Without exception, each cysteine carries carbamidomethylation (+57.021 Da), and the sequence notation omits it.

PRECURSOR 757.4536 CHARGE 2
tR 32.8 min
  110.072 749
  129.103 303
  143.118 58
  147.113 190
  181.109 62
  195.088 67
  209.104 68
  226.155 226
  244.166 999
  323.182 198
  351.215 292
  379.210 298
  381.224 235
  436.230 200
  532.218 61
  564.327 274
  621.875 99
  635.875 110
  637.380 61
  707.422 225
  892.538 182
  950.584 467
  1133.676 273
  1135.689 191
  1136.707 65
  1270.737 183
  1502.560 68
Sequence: IGAHGKPVLFLHPK (0.90)
Chemical formula: C73H116N20O15
Calculated mass: 1512.8929 Da
Precursor mass error: -0.2 ppm
Bond coverage: 6 of 13
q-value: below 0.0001
Peak identities:
  110.072 749 imm(H)
  129.103 303 y1-18
  143.118 58 a2
  147.113 190 y1
  181.109 62 AH-28 internal
  195.088 67 HG internal
  209.104 68 AH internal
  226.155 226 y2-18
  244.166 999 y2
  323.182 198 HGK internal
  351.215 292 a4
  379.210 298 b4
  381.224 235 y3
  436.230 200 b5
  532.218 61 n/a
  564.327 274 b6
  621.875 99 n/a
  635.875 110 b12^2
  637.380 61 n/a
  707.422 225 PVLFLH internal
  892.538 182 n/a
  950.584 467 y8
  1133.676 273 b11
  1135.689 191 y10
  1136.707 65 n/a
  1270.737 183 b12
  1502.560 68 n/a

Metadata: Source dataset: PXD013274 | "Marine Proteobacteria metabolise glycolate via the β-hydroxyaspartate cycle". This sample is of Paracoccus denitrificans PD1222 origin. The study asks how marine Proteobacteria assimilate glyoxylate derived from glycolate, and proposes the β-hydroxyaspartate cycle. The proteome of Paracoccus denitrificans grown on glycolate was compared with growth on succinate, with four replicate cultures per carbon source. Sample conditions: strain: PD1222; material: cells; time: mid-exponential phase; extract: SDS lysate, tryptic peptides (SP3). Cleaved with trypsin. The spectra were recorded on Q Exactive.